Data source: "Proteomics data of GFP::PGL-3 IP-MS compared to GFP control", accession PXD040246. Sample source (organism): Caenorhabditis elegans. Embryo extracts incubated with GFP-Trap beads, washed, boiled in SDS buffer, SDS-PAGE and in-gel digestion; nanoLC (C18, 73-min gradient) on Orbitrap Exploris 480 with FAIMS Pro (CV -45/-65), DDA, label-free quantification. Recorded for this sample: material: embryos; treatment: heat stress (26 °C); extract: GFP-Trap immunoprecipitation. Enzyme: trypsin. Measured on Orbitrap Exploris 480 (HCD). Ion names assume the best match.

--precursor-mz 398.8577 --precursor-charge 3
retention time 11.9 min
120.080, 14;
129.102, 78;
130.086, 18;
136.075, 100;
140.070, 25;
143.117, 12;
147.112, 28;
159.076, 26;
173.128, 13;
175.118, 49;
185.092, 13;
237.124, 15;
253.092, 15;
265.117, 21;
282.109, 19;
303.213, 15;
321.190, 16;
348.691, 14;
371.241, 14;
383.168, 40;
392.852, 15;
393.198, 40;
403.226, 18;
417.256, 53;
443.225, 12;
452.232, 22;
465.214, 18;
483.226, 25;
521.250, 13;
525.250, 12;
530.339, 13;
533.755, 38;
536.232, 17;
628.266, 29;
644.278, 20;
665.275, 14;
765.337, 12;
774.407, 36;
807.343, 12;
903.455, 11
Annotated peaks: 147.112 -> y1 +K; 465.214 -> y4 +AC[Carbamidomethyl]S; 628.266 -> y5 +Y; 765.337 -> y6 +H; 383.168 -> y6^2+; 483.226 -> y8^2+ +SL; 533.755 -> y9^2+ +T; 129.102 -> y1-H2O; 130.086 -> y1-NH3; 392.852 -> precursor-H2O^3+; 136.075 -> imm. Y
Likeliest peptide: QTSLHYAC[Carbamidomethyl]SK
Confidence: 99%
PTMs: carbamidomethylation on C8; Molecular formula: C50H79N15O17S; Precursor mass error: +1.1 ppm; Intensity explained: 41%; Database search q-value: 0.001; Protein: 26S proteasome non-ATPase regulatory subunit 10 (CELE_F40G9.17, C0Z1Y9); Protein positions: 119-128; Taxon: Caenorhabditis elegans; Residues the ladder does not order: S3-L4, A7-S9